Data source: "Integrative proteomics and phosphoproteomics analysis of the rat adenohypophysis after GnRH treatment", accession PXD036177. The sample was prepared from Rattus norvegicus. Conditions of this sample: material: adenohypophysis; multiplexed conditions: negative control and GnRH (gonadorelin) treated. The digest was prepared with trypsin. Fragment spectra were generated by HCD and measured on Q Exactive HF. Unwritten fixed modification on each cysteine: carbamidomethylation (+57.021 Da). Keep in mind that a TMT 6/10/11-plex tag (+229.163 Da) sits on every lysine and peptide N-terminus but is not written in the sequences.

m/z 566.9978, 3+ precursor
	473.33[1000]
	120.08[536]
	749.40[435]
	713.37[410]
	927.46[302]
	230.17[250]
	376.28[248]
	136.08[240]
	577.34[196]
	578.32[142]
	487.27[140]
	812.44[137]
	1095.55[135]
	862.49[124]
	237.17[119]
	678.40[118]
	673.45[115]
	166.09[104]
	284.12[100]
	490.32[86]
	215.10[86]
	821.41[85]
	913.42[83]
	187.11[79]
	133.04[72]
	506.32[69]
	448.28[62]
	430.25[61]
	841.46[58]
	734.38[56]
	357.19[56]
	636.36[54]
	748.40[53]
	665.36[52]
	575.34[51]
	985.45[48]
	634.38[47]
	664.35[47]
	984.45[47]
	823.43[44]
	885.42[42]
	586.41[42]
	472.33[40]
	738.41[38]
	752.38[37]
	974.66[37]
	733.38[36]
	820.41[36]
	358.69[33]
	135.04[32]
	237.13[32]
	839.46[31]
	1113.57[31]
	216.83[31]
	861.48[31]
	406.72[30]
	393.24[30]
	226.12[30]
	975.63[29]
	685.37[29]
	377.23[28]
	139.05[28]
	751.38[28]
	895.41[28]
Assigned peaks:
473.33,y2
713.37,b5
927.46,b7
230.17,cleaved tag
376.28,y1
487.27,b3
812.44,b6
1095.55,b9-H2O
237.17,y2(2+)
673.45,y4
284.12,internal-EGP
430.25,b2
586.41,y3
1113.57,b9
Best hit: AEGPEVDVSLPK
Posterior probability: 0.99
Alternative assignments: none in contention
Formula: C70[13C]8H129N15[15N]2O24; Matched intensity: 45%; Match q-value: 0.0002; Residues the ladder does not order: A1-E2, P4-E5